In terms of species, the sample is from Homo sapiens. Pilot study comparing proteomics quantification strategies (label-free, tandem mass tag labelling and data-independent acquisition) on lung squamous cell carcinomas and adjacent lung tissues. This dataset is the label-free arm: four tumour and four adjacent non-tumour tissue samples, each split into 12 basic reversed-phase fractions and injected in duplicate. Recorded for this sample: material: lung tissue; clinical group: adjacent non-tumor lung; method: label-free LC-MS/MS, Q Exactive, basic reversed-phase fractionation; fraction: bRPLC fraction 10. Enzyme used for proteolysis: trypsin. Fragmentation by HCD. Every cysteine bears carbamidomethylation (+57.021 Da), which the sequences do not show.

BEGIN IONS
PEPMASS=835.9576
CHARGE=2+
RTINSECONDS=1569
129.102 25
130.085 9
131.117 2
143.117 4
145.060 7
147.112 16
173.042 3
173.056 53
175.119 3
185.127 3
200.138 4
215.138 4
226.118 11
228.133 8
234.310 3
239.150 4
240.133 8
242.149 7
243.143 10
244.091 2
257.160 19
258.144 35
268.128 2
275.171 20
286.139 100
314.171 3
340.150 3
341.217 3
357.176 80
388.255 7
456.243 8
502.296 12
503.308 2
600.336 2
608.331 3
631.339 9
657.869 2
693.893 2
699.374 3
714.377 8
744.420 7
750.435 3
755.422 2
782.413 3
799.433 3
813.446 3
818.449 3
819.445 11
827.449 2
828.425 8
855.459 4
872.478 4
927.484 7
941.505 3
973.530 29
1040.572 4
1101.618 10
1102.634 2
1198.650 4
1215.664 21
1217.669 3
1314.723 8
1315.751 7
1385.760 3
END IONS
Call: (carb)-ELAVNKTQLENIQK [almost certain, 99%]
Modified residues: carbamylation on the N-terminus; Elemental formula: C71H123N21O25; Theoretical neutral mass: 1669.8999 Da; Cleavages seen: 13 of 13; Organism: Homo sapiens; Measured neutral mass: 1669.901 Da
Fragment matches:
147.112,y1
275.171,y2
388.255,y3
502.296,y4
631.339,y5
744.420,y6
872.478,y7
973.530,y8
1101.618,y9
1215.664,y10
608.331,y10 2+
1314.723,y11
657.869,y11 2+
1385.760,y12
173.056,b1
286.139,b2
357.176,b3
456.243,b4
799.433,b7
927.484,b8
1040.572,b9
129.102,y1-H2O
130.085,y1-NH3
257.160,y2-H2O
855.459,y7-NH3
1198.650,y10-NH3
268.128,b2-H2O
782.413,b7-NH3
145.060,a1
258.144,a2
827.449,prec-NH3 2+
185.127,int(LA)
200.138,int(NI-CO)
228.133,int(NI)
242.149,int(QL)
243.143,int(NK)
244.091,int(EN)